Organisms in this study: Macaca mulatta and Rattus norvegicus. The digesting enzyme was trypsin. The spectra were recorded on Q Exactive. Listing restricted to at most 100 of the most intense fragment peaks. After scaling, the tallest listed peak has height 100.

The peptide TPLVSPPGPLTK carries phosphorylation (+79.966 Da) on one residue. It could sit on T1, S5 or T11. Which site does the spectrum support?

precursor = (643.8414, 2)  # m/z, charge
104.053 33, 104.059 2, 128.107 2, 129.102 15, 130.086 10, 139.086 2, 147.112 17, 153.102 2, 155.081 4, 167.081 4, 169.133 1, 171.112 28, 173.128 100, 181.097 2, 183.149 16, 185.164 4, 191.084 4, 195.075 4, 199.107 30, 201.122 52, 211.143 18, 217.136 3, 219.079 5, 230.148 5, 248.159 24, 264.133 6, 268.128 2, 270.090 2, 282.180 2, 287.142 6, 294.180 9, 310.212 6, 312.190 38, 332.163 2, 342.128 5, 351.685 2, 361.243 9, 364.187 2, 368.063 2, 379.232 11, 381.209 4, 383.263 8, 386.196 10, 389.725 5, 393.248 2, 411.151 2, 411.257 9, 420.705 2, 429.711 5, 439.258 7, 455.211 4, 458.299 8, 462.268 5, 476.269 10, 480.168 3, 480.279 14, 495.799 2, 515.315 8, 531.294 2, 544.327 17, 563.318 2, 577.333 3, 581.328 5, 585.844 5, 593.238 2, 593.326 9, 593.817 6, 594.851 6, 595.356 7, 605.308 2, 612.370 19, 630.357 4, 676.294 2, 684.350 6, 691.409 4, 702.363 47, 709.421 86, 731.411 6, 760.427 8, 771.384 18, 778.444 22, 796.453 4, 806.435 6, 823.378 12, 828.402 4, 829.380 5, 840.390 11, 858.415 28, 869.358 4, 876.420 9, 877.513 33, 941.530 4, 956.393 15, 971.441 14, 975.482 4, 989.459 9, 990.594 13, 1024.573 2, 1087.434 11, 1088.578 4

Fits S5, not T1: b2 at 199.107, b3 at 312.190 and y8 at 876.420. S5 accounts for y2 at 248.159, y6 at 612.370 and y7 at 709.421, which T11 cannot do. Localized to S5: TPLVS(ph)PPGPLTK.

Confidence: 99%
What each peak is: [(129.102, "y1-H2O"), (130.086, "y1-NH3"), (147.112, "y1"), (155.081, "internal PG"), (171.112, "a2"), (181.097, "b2-H2O"), (183.149, "internal PL-CO"), (199.107, "b2"), (211.143, "internal PL"), (230.148, "y2-H2O"), (248.159, "y2"), (294.180, "b3-H2O"), (310.212, "internal PLV"), (312.190, "b3"), (361.243, "y3"), (383.263, "a4"), (389.725, "y8-H3PO4(2+)"), (393.248, "b4-H2O"), (411.257, "b4"), (429.711, "y8-H2O(2+)"), (439.258, "y9-H3PO4(2+)"), (458.299, "y4"), (462.268, "internal PPGPL"), (480.279, "b5-H3PO4"), (495.799, "y10-H3PO4(2+)"), (515.315, "y5"), (544.327, "y11-H3PO4(2+)"), (563.318, "internal PPGPLT"), (577.333, "b6-H3PO4"), (594.851, "parent-H3PO4(2+)"), (595.356, "parent-H3PO4(2+)+i"), (612.370, "y6"), (691.409, "y7-H2O"), (709.421, "y7"), (731.411, "b8-H3PO4"), (778.444, "y8-H3PO4"), (829.380, "b8"), (858.415, "y8-H2O"), (876.420, "y8"), (877.513, "y9-H3PO4"), (975.482, "y9"), (990.594, "y10-H3PO4"), (1088.578, "y10")]